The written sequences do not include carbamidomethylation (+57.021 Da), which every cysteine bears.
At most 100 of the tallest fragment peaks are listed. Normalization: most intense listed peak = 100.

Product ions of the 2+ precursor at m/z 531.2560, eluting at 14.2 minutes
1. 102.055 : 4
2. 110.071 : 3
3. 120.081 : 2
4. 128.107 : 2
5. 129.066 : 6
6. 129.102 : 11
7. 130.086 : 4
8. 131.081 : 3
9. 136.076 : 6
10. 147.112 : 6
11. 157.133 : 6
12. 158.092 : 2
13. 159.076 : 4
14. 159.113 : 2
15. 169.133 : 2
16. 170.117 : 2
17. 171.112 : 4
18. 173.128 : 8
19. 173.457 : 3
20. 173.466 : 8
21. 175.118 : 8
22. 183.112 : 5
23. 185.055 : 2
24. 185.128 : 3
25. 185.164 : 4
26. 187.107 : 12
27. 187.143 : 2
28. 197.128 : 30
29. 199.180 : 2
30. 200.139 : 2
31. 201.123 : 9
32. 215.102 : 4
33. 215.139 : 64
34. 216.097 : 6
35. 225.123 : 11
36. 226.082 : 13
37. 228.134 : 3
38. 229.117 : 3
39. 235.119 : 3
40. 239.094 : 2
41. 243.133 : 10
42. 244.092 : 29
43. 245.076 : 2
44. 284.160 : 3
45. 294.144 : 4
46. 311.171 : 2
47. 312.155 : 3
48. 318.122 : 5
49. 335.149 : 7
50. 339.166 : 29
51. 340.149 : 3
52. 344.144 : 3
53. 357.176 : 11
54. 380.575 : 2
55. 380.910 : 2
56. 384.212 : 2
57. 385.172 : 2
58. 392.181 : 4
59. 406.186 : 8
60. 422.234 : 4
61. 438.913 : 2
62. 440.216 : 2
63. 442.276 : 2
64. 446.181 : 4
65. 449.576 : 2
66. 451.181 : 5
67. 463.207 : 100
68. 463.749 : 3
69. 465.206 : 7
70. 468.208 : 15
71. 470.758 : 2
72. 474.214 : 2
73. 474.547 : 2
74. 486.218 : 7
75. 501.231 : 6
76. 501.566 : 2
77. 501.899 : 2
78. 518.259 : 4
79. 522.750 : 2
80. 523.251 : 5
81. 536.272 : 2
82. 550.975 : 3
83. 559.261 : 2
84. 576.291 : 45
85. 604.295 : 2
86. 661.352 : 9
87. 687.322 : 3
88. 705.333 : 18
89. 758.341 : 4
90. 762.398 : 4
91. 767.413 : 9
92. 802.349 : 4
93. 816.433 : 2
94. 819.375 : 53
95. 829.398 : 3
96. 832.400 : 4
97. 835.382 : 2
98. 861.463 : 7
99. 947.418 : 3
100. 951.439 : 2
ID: EINEIGACR
Confidence: very high, 99%
Next best: none
Modified residues: only the fixed ones
Calculated monoisotopic mass: 1060.4971 Da
Explained intensity: 61%
Bond coverage: 7 of 8
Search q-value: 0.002
Order not fixed by the main ion series: E1-I2
Fragment ions:
102.055 → a1
129.066 → internal-GA
158.092 → y1-NH3
171.112 → internal-IG
175.118 → y1
200.139 → internal-IN-CO
215.139 → a2
216.097 → internal-NE-CO
225.123 → b2-H2O
226.082 → internal-NE-H2O
228.134 → internal-IN
243.133 → b2
244.092 → internal-NE
318.122 → y2-NH3
335.149 → y2
339.166 → b3-H2O
340.149 → b3-NH3
357.176 → b3
406.186 → y3
446.181 → y4-NH3
463.207 → y4
468.208 → b4-H2O
486.218 → b4
559.261 → y5-NH3
576.291 → y5
687.322 → y6-H2O
705.333 → y6
802.349 → y7-NH3
819.375 → y7

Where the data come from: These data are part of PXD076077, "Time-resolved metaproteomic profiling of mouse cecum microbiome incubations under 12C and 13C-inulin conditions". Proteins were subjected to digestion with trypsin. Run on Orbitrap Fusion, fragmented with HCD.